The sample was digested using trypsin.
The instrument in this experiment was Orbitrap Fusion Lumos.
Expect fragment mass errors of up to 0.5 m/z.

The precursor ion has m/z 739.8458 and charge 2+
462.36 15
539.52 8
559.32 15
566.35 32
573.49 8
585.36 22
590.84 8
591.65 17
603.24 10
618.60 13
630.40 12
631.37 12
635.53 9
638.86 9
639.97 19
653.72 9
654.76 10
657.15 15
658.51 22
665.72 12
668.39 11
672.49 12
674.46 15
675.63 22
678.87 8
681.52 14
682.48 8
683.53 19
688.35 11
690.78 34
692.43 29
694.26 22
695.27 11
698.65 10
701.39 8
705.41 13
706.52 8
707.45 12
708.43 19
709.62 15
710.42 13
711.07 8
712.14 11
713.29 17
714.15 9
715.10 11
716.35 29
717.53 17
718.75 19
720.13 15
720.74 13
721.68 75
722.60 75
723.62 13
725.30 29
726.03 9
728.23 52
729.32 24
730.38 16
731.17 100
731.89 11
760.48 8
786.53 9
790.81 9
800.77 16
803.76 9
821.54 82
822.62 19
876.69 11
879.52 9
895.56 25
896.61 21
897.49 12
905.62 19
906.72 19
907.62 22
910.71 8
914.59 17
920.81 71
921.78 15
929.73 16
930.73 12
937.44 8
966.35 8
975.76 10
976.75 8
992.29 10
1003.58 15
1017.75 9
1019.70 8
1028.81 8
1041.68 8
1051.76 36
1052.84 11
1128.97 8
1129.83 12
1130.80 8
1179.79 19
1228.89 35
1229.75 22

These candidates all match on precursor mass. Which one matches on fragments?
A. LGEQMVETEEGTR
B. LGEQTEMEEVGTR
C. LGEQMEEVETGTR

The answer is LGEQMVETEEGTR, option A. Per candidate, the matched b and y ions number 12 for A, 7 for B and 7 for C.

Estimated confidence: almost certain
Assignments: [(462.36, "y4+"), (591.65, "y5+"), (692.43, "y6+"), (821.54, "y7+"), (920.81, "y8+"), (1051.76, "y9+"), (1179.79, "y10+"), (559.32, "b5+"), (658.51, "b6+"), (1017.75, "b9+"), (573.49, "y5-H2O+"), (731.17, "parent-H2O++"), (822.62, "y7+ M+1"), (921.78, "y8+ M+1"), (1052.84, "y9+ M+1")]